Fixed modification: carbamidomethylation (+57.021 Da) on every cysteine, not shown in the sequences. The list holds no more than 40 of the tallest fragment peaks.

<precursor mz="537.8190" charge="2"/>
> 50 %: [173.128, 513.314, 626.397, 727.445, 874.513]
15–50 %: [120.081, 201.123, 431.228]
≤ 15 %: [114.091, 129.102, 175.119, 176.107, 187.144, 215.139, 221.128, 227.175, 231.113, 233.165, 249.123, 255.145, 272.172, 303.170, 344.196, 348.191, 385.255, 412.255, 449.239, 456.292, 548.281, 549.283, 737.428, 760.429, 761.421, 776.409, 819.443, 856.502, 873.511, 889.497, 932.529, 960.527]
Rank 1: SLFTIGALPR
Chance of being right: 99%
Other possibilities: -
Calculated mass: 1073.6233 Da
Bond coverage: 8 of 9
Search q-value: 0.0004
Measured neutral mass: 1073.623 Da
Fragment annotation: 120.081 is imm(F), 173.128 is a2, 175.119 is y1, 187.144 is int(TI-CO), 201.123 is b2, 215.139 is int(TI), 221.128 is int(FT-CO), 231.113 is int(FT-H2O), 249.123 is int(FT), 255.145 is y2-NH3, 272.172 is y2, 348.191 is b3, 385.255 is y3, 431.228 is b4-H2O, 449.239 is b4, 456.292 is y4, 513.314 is y5, 626.397 is y6, 727.445 is y7, 856.502 is y8-H2O, 874.513 is y8

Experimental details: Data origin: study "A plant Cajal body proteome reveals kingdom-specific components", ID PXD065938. Species: Nicotiana benthamiana. Experimental condition: material: leaf nuclear fractions and isolated Cajal bodies; extract: fluorescence-activated sorted nuclei and particles, crosslink reversed; method: label-free, Orbitrap Exploris 480, top20 HCD; pooled peak list. The protease used was trypsin. The software merged each recognised isotope cluster into one peak at charge 1.